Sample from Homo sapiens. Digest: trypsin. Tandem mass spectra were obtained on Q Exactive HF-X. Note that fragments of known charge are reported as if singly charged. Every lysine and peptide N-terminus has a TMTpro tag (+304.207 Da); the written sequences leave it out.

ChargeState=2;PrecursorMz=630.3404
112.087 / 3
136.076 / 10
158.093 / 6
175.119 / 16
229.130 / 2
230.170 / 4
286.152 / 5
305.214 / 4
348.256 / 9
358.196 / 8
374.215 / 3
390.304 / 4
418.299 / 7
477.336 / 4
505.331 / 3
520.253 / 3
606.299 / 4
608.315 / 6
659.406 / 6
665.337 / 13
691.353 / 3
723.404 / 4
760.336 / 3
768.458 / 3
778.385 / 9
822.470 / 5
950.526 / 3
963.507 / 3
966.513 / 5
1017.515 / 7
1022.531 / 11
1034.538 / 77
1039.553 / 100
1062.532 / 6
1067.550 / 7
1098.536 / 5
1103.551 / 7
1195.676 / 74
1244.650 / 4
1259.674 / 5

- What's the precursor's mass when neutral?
  (m/z − 1.00728) × 2 = 1258.666 Da.

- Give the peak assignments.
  {"112.09": "imm R-NH3", "136.08": "imm Y", "158.09": "y1-NH3", "175.12": "y1", "229.13": "y2-NH3", "286.15": "y3-NH3", "305.21": "whole tag", "374.22": "y4", "390.30": "a1", "418.30": "b1", "477.34": "a2", "505.33": "b2", "520.25": "y5-NH3", "608.32": "y6", "659.41": "b4-CH4SO", "691.35": "y7-CH4SO", "723.40": "b4", "778.39": "y8-CH4SO", "822.47": "b5-CH4SO", "950.53": "b7-CH4SO", "1067.55": "b8-H2O", "1259.67": "parent"}

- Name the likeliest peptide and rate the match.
  1) LSM[Oxidation]AYAGAR (high)

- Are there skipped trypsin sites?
  No missed cleavages.

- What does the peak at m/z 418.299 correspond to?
  At m/z 418.299 the ion is b1, which denotes the first residue (L), charge 1+.

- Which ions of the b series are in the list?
  b1, b2 and b4.